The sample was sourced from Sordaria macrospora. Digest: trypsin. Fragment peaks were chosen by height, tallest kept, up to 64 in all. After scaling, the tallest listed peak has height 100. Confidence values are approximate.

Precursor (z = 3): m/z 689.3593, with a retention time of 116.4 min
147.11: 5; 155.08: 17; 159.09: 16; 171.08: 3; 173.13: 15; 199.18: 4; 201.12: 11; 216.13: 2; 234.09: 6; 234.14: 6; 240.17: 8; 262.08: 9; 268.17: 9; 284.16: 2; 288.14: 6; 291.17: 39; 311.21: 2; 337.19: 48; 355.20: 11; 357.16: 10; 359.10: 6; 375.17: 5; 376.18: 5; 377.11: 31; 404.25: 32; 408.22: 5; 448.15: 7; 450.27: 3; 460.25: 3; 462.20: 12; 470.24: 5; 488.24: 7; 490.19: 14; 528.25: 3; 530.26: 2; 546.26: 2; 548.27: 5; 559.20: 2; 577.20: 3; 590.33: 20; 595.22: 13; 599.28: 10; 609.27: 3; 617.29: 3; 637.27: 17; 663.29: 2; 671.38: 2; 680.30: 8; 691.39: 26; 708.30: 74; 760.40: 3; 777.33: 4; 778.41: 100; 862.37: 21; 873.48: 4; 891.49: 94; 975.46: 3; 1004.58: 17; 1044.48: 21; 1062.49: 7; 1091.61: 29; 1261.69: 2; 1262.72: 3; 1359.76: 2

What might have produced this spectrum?
C(+57.02)TDIFAPGLSILSTWIGSK 99%

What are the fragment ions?
147.11 is y1; 155.08 is int(PG); 159.09 is imm(W); 173.13 is int(LS-CO); 201.12 is int(LS); 216.13 is y2-H2O; 234.09 is a2; 234.14 is y2; 262.08 is b2; 268.17 is int(PGL); 288.14 is int(TW); 291.17 is y3; 337.19 is y6-H2O 2+; 355.20 is int(PGLS); 357.16 is int(STW-H2O); 359.10 is b3-H2O; 375.17 is int(STW); 376.18 is int(DIF); 377.11 is b3; 404.25 is y4; 462.20 is a4; 490.19 is b4; 590.33 is y5; 609.27 is a5; 637.27 is b5; 671.38 is y13-NH3 2+; 680.30 is a6; 691.39 is y6; 708.30 is b6; 760.40 is y7-H2O; 778.41 is y7; 862.37 is b8; 873.48 is y8-H2O; 891.49 is y8; 975.46 is b9; 1004.58 is y9; 1044.48 is b10-H2O; 1062.49 is b10; 1091.61 is y10; 1261.69 is y12

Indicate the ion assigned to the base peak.
The peak at m/z 778.41 is y7: the last 7 residues (STWIGSK), charge 1+.

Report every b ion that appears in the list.
b2, b3, b4, b5, b6, b8, b9 and b10.

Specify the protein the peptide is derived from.
Uncharacterized protein (SMACR_01351, A0A8S8ZR45), residues 360 to 378.